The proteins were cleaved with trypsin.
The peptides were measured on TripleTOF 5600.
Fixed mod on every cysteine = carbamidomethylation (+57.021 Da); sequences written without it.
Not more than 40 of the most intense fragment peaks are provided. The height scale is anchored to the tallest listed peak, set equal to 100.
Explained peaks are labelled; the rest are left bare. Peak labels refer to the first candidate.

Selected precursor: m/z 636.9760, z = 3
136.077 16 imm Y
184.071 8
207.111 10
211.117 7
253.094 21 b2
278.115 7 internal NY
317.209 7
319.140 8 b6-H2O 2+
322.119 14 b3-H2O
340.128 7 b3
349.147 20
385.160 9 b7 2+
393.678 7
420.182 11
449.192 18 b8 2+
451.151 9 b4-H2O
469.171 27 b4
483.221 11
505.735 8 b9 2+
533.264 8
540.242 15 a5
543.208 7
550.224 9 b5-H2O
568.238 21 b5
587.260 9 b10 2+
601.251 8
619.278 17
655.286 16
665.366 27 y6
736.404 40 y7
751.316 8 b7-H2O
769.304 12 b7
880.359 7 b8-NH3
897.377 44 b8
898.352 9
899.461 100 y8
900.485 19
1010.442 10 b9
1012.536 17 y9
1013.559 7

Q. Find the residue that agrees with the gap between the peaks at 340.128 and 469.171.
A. Difference 129.043, in line with glutamate (E) (residue mass 129.043).

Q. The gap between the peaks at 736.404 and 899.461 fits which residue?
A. Spacing 163.057 -> tyrosine (Y), residue mass 163.063.

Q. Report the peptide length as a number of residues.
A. The peptide has 17 residues.

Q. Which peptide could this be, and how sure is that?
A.
#1 DHSEVSNQLYANYAIGK, high

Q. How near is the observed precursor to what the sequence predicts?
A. The mass error is +2.5 ppm, as the calculated m/z is 636.9744.

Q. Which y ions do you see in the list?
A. y6, y7, y8 and y9.

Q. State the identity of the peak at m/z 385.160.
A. m/z 385.160, ion b7 2+, the first 7 residues (DHSEVSN), charge 2+.

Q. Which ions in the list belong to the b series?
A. b2, b3, b4, b5, b7, b8, b9 and b10.